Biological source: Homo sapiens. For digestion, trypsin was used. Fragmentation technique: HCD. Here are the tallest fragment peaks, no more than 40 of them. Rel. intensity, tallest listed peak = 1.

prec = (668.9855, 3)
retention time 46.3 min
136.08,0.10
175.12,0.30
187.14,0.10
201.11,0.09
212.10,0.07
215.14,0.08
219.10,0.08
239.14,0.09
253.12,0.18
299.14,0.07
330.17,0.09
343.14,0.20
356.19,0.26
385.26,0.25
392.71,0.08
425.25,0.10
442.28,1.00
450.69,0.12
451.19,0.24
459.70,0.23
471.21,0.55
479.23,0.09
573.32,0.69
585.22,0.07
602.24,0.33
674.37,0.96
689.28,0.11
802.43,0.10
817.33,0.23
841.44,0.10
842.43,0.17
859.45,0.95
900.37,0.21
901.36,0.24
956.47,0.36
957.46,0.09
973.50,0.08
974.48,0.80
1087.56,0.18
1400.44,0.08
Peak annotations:
y1 +R: 175.12
y3 +PL: 385.26
y4 +G: 442.28
y5 +M: 573.32
y6 +T: 674.37
y7 +Q: 802.43
y8 +G: 859.45
y9 +N(deam): 974.48
y10 +L: 1087.56
b3 +PMN: 343.14
b4 +Q: 471.21
b5 +M: 602.24
b6 +S: 689.28
b7 +Q: 817.33
y4-NH3: 425.25
y7-H2O++: 392.71
y8-H2O: 841.44
y8-NH3: 842.43
y9-H2O: 956.47
y9-NH3: 957.46
y9-NH3++: 479.23
b5-NH3: 585.22
b8-H2O: 900.37
b8-NH3: 901.36
a2: 201.11
TL-CO internal: 187.14
TL internal: 215.14
TLN(deam) internal: 330.17
Likeliest peptide: PMNQMSQTLN(deam)GQTMGPLR
Match probability: 99%
PTMs: deamidation on N10
Formula: C81H137N25O28S3
Calculated mass: 2003.9227 Da
Cleavages seen: 14 of 17
Source protein: Mastermind-like protein 2 (MAML2, Q8IZL2)
Residues: 1028-1045
Species: Homo sapiens
Observed mass: 2003.935 Da
Stretches of unproven order: P1-N3, P16-L17